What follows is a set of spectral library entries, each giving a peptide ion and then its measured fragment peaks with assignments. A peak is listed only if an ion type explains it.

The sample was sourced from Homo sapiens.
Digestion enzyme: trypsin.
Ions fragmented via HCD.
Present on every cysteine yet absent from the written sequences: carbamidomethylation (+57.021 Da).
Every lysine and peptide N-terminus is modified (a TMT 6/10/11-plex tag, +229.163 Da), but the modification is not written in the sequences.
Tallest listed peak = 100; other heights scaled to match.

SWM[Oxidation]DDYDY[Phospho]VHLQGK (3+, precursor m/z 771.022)
110.071=100 <imm H>|136.075=17 <imm Y>|209.139=5 <int. VH-CO>|216.041=46 <imm Y(ph)>|223.155=11 <int. HL-CO>|230.170=51 <whole tag>|237.134=4 <int. VH>|251.149=15 <int. HL>|279.097=6 <int. DY>|317.201=13 <b1+>
359.063=9 <int. DY[Phospho]>|376.274=15 <y1+>|406.252=25 <y5++>|433.296=53 <y2+>|475.285=15 <a2+>|503.280=9 <b2+>|543.344=6 <y3-H2O+>|544.327=16 <y3-NH3+>|561.354=74 <y3+>|577.300=4 <y7++>
586.317=4 <b3-CH4SO+>|650.313=5 <b3+>|674.438=60 <y4+>|701.343=10 <b4-CH4SO+>|749.687=8 <precursor-CH4SO+++>|750.021=21 <precursor-CH4SO+++ isotope>|765.341=7 <b4+>|811.496=24 <y5+>|816.370=20 <b5-CH4SO+>|880.367=10 <b5+>
910.564=4 <y6+>|979.430=4 <b6-CH4SO+>|1094.460=25 <b7-CH4SO+>|1158.457=12 <b7+>|1337.484=14 <b8-CH4SO+>|1401.484=6 <b8+>|1436.553=10 <b9-CH4SO+>|1500.546=4 <b9+>|1501.548=5 <b9+ isotope>
Estimated probability: 98%